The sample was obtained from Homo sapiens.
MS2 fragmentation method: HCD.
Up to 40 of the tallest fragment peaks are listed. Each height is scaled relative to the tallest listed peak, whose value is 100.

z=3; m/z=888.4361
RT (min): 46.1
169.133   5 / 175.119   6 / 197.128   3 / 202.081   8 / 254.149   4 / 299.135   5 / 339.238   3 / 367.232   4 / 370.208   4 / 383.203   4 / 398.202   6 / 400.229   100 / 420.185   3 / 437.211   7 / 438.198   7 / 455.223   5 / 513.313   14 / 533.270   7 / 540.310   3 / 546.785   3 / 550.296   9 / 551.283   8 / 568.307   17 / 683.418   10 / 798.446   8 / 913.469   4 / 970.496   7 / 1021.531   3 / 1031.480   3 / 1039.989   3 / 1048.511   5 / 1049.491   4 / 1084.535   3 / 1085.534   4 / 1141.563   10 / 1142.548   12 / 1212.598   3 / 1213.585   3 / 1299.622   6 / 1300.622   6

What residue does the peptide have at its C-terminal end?
That is arginine (R).

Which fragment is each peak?
| m/z | ion |
|---|---|
| 175.119 | y1 +R |
| 400.229 | y3 +PQ |
| 513.313 | y4 +I |
| 683.418 | y6 +GL |
| 798.446 | y7 +D |
| 913.469 | y8 +D |
| 970.496 | y9 +G |
| 1084.535 | y10 +N |
| 1141.563 | y11 +G |
| 1212.598 | y12 +A |
| 1299.622 | y13 +S |
| 1048.511 | y21++ |
| 202.081 | b2 +SN |
| 299.135 | b3 +P |
| 398.202 | b4 +V |
| 455.223 | b5 +G |
| 568.307 | b6 +L |
| 1021.531 | b10 |
| 383.203 | y3-NH3 |
| 1039.989 | y21-NH3++ |
| 437.211 | b5-H2O |
| 438.198 | b5-NH3 |
| 550.296 | b6-H2O |
| 551.283 | b6-NH3 |
| 370.208 | a4 |
| 540.310 | a6 |
| 169.133 | PV-CO internal |
| 197.128 | PV internal |
| 254.149 | PVG internal |
| 367.232 | PVGL internal |
| 1085.534 | y10 M+1 |
| 1300.622 | y13 M+1 |

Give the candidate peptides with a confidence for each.
SNPVGLPENLTNGASAGNGDDGLIPQR
Confidence: almost certain, 99%

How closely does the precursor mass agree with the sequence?
We calculate m/z 888.4388, so the error is -3.1 ppm.

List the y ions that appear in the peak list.
y1, y3, y4, y6, y7, y8, y9, y10, y11, y12, y13 and y21.

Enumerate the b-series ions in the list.
b2, b3, b4, b5, b6 and b10.

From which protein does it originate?
POTE ankyrin domain family member B2 (POTEB2, H3BUK9), residues 387 to 413 (not unique: other genes encoding it, 4).